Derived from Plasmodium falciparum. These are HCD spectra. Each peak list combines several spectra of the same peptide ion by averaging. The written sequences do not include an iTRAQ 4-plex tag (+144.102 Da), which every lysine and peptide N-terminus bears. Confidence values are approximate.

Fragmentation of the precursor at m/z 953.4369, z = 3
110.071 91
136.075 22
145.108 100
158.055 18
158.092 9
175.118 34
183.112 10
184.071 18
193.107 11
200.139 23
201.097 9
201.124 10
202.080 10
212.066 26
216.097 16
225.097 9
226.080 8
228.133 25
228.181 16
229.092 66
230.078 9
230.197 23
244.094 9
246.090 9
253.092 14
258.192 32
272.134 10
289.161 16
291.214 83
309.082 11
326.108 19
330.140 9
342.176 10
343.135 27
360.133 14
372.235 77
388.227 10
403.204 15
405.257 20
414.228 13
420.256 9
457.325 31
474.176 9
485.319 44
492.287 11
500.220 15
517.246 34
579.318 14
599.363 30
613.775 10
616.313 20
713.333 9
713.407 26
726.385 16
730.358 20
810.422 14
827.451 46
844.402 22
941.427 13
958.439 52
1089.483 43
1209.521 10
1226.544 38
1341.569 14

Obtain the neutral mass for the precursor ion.
2857.289 Da, calculated as (m/z − 1.00728) × 3.

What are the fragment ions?
* 145.108 = whole tag
* 110.071 = imm. H
* 372.235 = b2
* 229.092 = int. NN
* 958.439 = y8
* 827.451 = b6
* 485.319 = b3
* 1089.483 = y9
* 1226.544 = y10
* 517.246 = y4
* 175.118 = y1
* 258.192 = b1
* 457.325 = a3
* 599.363 = b4
* 343.135 = int. NNN
* 713.407 = b5
* 228.133 = int. NI
* 200.139 = int. NI-CO
* 230.197 = a1
* 844.402 = y7
* 730.358 = y6
* 616.313 = y5
* 216.097 = int. TN
* 289.161 = y2
* 403.204 = y3
* 500.220 = y4-NH3
* 253.092 = int. DH
* 1341.569 = y11
* 810.422 = b6-NH3
* 360.133 = int. NNM
* 613.775 = y10 2+
* 272.134 = y2-NH3
* 1209.521 = y10-NH3
* 201.124 = int. VT
* 342.176 = int. NIN
* 183.112 = int. VT-H2O
* 474.176 = int. NNNM
* 330.140 = int. TNN
* 246.090 = int. NM
* 158.092 = y1-NH3
* 201.097 = int. NN-CO
* 713.333 = y6-NH3
* 225.097 = int. DH-CO

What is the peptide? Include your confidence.
1) ININNNMVTNNMDHMNNNVNNNR 99%

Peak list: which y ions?
y1, y2, y3, y4, y5, y6, y7, y8, y9, y10 and y11.